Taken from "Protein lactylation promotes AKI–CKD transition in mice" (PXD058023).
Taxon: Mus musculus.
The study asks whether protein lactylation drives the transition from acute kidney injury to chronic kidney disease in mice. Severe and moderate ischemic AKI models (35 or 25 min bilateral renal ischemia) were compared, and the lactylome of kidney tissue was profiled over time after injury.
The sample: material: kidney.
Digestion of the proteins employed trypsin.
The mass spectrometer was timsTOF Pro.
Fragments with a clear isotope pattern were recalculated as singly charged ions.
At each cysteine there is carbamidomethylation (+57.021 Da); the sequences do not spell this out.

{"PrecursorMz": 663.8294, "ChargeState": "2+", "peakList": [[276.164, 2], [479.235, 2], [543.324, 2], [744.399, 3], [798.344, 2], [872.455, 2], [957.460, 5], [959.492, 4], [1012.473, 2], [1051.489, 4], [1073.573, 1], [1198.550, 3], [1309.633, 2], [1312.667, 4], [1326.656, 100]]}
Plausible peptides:
1) KWK(hib)MEFDTR, 40%
Neutral mass: 1325.644 Da
Peak annotations: 276.164 [y2], 798.344 [y6], 1012.473 [y7], 1051.489 [b7], 1198.550 [y8]